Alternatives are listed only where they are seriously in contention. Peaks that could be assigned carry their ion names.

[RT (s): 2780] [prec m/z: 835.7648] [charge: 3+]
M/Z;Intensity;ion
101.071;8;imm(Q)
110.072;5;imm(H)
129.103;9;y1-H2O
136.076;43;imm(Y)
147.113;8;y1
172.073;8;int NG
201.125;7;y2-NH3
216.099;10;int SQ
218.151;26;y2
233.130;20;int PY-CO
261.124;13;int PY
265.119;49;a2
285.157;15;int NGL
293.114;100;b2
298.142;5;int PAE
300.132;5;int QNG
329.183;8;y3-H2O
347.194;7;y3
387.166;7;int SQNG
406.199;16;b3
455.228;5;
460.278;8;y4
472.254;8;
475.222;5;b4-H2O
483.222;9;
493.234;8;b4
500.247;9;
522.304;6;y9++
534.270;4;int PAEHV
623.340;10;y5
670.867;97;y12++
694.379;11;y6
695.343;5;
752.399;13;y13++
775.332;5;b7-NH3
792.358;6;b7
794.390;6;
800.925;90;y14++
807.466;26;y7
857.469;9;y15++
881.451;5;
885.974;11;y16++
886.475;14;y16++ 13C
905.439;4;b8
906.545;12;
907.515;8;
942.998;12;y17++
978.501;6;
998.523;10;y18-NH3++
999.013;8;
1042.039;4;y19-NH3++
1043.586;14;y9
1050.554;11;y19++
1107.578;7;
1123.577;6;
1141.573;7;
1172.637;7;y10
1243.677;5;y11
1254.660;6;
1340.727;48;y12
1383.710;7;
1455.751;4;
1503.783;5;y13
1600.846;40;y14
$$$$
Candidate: YELSQNGLPYPAEHVLAYLEAK - very high, 99%
Modified residues: none | Elemental formula: C116H173N27O35 | Calculated mass: 2504.2587 Da | Mass error: +5.5 ppm | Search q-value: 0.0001 | Protein match: NADH-FMN oxidoreductase RutF, flavin reductase (DIM6/NTAB) family (SAMN02745219_01641, A0A1M6G5Z1)

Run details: Sample from Desulfofundulus sp. TPOSR. Sample details: strain: TPOSR (DSM 110707); genome: GCF_011393055.1; material: cells; treatment: lactate (20 mM) as electron donor; time: mid-exponential phase. Protein cleavage by trypsin. How were the spectra acquired? On Orbitrap Exploris 480, using HCD.